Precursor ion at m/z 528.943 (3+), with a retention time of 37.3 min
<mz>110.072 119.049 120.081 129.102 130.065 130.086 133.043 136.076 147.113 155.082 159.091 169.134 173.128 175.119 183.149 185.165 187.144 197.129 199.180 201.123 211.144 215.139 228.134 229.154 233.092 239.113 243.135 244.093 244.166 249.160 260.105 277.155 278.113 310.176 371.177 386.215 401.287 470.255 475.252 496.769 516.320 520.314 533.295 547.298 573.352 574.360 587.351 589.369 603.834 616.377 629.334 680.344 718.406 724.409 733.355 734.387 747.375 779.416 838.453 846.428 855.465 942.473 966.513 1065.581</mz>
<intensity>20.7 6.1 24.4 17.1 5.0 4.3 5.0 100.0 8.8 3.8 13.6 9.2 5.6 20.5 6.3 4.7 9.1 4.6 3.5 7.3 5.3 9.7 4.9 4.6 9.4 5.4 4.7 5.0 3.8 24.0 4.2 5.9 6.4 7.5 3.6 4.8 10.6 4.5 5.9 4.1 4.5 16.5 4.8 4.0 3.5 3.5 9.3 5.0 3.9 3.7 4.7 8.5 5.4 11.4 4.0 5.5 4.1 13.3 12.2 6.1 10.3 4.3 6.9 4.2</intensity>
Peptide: YNELVQNHADLLR
Estimated confidence: 0.99
Mods: none
Matched intensity: 38%
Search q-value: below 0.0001
Precursor neutral mass: 1583.807 Da
Residues the ladder does not order: Y1-N2, E3-L4
Assignments: 136.076 (imm Y), 110.072 (imm H), 175.119 (y1), 838.453 (y7), 724.409 (y6), 401.287 (y3), 587.351 (y5), 966.513 (y8), 278.113 (b2), 533.295 (y9(2+)), 516.320 (y4), 260.105 (b2-H2O), 1065.581 (y9)

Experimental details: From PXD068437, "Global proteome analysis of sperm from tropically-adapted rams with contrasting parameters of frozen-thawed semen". The sample is from Ovis aries. Protease for the digest: trypsin. Measured on Q Exactive Plus.